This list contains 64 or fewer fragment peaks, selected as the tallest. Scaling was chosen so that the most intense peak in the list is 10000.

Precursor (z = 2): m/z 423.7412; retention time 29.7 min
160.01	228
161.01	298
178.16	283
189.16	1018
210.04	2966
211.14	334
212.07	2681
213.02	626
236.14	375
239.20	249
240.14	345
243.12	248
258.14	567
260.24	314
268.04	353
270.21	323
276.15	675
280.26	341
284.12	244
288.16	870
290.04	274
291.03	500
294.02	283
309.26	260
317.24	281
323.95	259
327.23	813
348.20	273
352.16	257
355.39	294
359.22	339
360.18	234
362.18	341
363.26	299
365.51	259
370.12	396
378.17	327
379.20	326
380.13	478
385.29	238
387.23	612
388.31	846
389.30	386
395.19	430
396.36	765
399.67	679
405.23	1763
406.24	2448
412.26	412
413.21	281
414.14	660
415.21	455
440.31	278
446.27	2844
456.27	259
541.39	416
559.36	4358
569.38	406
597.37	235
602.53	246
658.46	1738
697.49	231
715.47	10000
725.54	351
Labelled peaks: a2 at 161.01 | b2 at 189.16 | y2-H2O at 258.14 | a3 at 260.24 | b3-H2O at 270.21 | y2 at 276.15 | b3 at 288.16 | y3 at 389.30 | b5-H2O at 440.31 | y4 at 446.27 | y5-H2O at 541.39 | y5 at 559.36 | y6 at 658.46 | y7-H2O at 697.49 | y7 at 715.47
Assignment: MGVIGLEK, very strong
Mods: none
Molecular formula: C37H67N9O11S
Cleavages seen: 6 of 7
Observed mass: 845.468 Da

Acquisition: Conditions of this sample: run type: fraction series; organism: Candidatus Nanohaloarchaeum antarcticus with Halorubrum lacusprofundi (enrichment co-culture); material: cells (whole cell protein extract); extract: SDS-PAGE gel slice, in-gel trypsin digest; fraction: gel slice above 315 kDa. Proteins were digested with trypsin. Acquisition was done on Orbitrap Fusion Lumos. The fragment scans are low resolution (about ±0.5 m/z).